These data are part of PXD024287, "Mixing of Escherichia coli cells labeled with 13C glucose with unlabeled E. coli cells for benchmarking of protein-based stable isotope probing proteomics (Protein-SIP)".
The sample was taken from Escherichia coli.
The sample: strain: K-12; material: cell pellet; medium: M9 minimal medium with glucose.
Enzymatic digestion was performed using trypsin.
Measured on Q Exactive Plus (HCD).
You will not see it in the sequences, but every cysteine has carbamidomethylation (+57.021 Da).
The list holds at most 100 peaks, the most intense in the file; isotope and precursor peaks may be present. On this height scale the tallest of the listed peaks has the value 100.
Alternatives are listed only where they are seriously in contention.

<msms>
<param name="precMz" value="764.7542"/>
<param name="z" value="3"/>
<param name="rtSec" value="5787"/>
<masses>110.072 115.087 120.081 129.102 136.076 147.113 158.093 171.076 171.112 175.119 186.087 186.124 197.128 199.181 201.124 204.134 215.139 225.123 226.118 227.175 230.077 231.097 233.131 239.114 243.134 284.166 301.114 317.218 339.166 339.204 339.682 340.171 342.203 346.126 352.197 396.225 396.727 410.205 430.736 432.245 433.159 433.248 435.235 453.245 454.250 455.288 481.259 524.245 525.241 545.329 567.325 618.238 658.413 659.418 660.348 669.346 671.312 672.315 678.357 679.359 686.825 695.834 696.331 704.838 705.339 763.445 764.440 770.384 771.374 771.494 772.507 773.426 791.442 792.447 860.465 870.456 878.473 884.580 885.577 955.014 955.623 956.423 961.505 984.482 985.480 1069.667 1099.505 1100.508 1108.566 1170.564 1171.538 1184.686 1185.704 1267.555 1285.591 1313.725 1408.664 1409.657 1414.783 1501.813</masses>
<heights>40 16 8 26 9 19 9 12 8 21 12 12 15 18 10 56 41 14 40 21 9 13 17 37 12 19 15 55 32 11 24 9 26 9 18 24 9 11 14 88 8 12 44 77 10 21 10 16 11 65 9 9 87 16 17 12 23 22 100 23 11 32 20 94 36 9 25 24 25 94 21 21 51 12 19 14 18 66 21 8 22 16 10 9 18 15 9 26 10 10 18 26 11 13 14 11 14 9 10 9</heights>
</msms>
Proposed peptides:
#1 HTITPQLSTEDNALLLIDLGK (confidence 0.99)
Formula: C101H170N26O34 | Calculated monoisotopic mass: 2291.2373 Da | Precursor error: +1.5 ppm | Share of listed intensity explained: 76% | Cleavages seen: 18 of 20 | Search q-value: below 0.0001 | Source protein: Phosphoribosylformylglycinamidine synthase (purL, Q8XA46) | Precursor neutral mass: 2291.241 Da | Order taken from the database: H1-T2, P5-Q6
Labelled peaks:
* 147.113 = y1
* 204.134 = y2
* 317.218 = y3
* 432.245 = y4
* 545.329 = y5
* 658.413 = y6
* 771.494 = y7
* 884.580 = y8
* 955.623 = y9
* 1069.667 = y10
* 1184.686 = y11
* 1313.725 = y12
* 1414.783 = y13
* 1501.813 = y14
* 239.114 = b2
* 352.197 = b3
* 453.245 = b4
* 678.357 = b6
* 339.682 = b6(2+)
* 791.442 = b7
* 396.225 = b7(2+)
* 878.473 = b8
* 1108.566 = b10
* 1408.664 = b13
* 704.838 = b13(2+)
* 129.102 = y1-H2O
* 186.124 = y2-H2O
* 435.235 = b4-H2O
* 660.348 = b6-H2O
* 773.426 = b7-H2O
* 860.465 = b8-H2O
* 430.736 = b8-H2O(2+)
* 961.505 = b9-H2O
* 481.259 = b9-H2O(2+)
* 695.834 = b13-H2O(2+)
* 763.445 = a7
* 158.093 = internal NA-CO
* 171.112 = internal LG
* 186.087 = internal NA
* 197.128 = internal TI-H2O
* 199.181 = internal LL-CO
* 201.124 = internal LS
* 215.139 = internal TI
* 226.118 = internal PQ
* 227.175 = internal LL
* 230.077 = internal DN
* 231.097 = internal TE
* 301.114 = internal DNA
* 339.204 = internal PQL
* 342.203 = internal LID
* 346.126 = internal TED
* 433.159 = internal STED
* 455.288 = internal LLID
* 110.072 = imm(H)
* 396.727 = b7(2+) iso1
* 433.248 = y4 iso1
* 454.250 = b4 iso1
* 659.418 = y6 iso1
* 679.359 = b6 iso1
* 696.331 = b13-H2O(2+) iso1
* 705.339 = b13(2+) iso1
* 792.447 = b7 iso1
* 885.577 = y8 iso1
* 1409.657 = b13 iso1
Apparently also in the isolation window: ELNADDVVFSFDR/2 at m/z 763.86, with y1 175.119, b2 243.134, y4 524.245, y5 671.312, y6 770.384, y8 984.482, y9 1099.505